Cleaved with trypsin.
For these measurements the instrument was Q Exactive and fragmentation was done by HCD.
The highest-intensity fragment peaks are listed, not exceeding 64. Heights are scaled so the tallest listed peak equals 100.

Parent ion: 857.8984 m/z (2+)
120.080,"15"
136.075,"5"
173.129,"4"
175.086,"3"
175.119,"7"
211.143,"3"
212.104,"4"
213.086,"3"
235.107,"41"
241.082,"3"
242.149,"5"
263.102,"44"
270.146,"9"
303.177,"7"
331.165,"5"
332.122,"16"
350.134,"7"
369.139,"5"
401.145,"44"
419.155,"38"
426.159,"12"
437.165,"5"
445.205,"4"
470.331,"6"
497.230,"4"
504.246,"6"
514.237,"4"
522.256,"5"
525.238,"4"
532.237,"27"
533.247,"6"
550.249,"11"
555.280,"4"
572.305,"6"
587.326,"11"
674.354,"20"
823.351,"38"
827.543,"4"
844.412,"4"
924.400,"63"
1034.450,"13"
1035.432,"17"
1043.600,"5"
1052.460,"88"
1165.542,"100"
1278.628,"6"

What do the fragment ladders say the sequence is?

The precursor ion at m/z 857.8984 carries charge 2+, so its neutral mass is 1713.782 Da.

Beginning at water plus a proton (19.018), read the y ions from the C-terminus:
y1 175.119: +156.101 = R
y2 303.177: +128.058 = Q
y? 587.326: +284.149 = a mass that would fit Q + R
y? 674.354: +87.028 = S
y? 823.351: +148.997 = C(+45.99)
y? 924.400: +101.049 = T
y? 1052.460: +128.060 = Q
y? 1165.542: +113.082 = L/I
y? 1278.628: +113.086 = L/I
From: last y ion; to: whole peptide (MH+); difference: 436.16 = unidentified residues

b ladder, starting at 1.007 for a proton, read from the N-terminus:
b2 263.102: +262.095 = a mass that would fit C(+45.99) + L/I, or D + F, or M + M
b3 350.134: +87.032 = S
b4 437.165: +87.031 = S
b5 550.249: +113.084 = L/I

So far the sequence reads [262.095]SSLLQTC(mmts)S[284.149]QR, with masses in place of the unread parts. L = Leu or Ile.

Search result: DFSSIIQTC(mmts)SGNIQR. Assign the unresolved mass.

The gap of 262.095 is DF, calculated 262.095.
The gap of 284.149 is GNI, calculated 284.148.
Calculated mass 1713.781 Da; observed 1713.782 Da.

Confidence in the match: 0.99
Fragment annotation: 175.119 y_1 | 303.177 y_2 | 587.326 y_5 | 674.354 y_6 | 823.351 y_7 | 924.400 y_8 | 1052.460 y_9 | 1165.542 y_10 | 1278.628 y_11 | 263.102 b_2 | 350.134 b_3 | 437.165 b_4 | 550.249 b_5 | 1034.450 y_9-H2O | 1035.432 y_9-NH3 | 332.122 b_3-H2O | 419.155 b_4-H2O | 532.237 b_5-H2O | 235.107 a_2 | 522.256 a_5 | 242.149 IQ internal | 120.080 imm(F)